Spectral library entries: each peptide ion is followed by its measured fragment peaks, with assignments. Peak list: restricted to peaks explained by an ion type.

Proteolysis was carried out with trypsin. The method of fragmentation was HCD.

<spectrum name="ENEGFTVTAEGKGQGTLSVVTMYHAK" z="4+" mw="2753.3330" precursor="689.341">
<mz_array>1035.527 989.505 948.495 849.427 837.754 795.075 794.741 775.733 750.359 726.711 693.028 685.337 685.086 684.836 660.340 660.262 660.005 649.311 559.213 518.270 412.145 355.208 355.124 301.131 244.092 226.082 218.149 209.103 201.123</mz_array>
<intensity_array>33 29 18 68 24 75 45 22 83 100 28 27 38 18 59 14 44 28 17 35 48 29 23 12 28 60 13 18 26</intensity_array>
<assignment>"y9" "y19^2" "y8" "y7" "y24^3" "y23^3 13C" "y23^3" "y22^3" "y6" "y21^3" "y20^3" "precursor-NH3^4 13C" "precursor-NH3^4" "precursor-H2O^4" "y19^3 13C" "b6-H2O" "y19^3" "y5" "b5-H2O" "y4" "b4-H2O" "y3" "b3-H2O" "int. YH" "b2" "b2-H2O" "y2" "int. HA" "y2-NH3"</assignment>
</spectrum>
Reliability: 99%

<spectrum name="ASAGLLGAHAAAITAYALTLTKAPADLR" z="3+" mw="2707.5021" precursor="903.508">
<mz_array>1604.903 1510.798 1439.754 1276.700 1269.752 1211.156 1198.712 1104.610 1098.609 1085.629 1069.599 1034.580 991.529 984.581 920.493 897.838 871.497 849.456 778.418 770.447 720.384 642.355 629.847 594.329 571.317 400.218 372.222 288.202 287.134 284.123 235.107 230.149 215.138 175.118</mz_array>
<intensity_array>6 6 6 10 9 16 12 13 8 24 6 11 19 19 12 9 36 11 9 24 6 32 9 9 24 8 8 100 9 6 6 6 7 15</intensity_array>
<assignment>"y15" "b17" "b16" "b15" "y12" "b26^2" "y11" "b13" "y22^2" "y10" "b23^2" "y20^2" "b12" "y9" "b11" "precursor-NH3^3" "y8" "b10" "b9" "y7" "b16^2" "y6" "b15-H2O^2" "b14-H2O^2" "y5" "b5" "a5" "y2" "b4" "int. PAD" "int. AY" "int. TK" "int. IT" "y1"</assignment>
</spectrum>
Reliability: 99%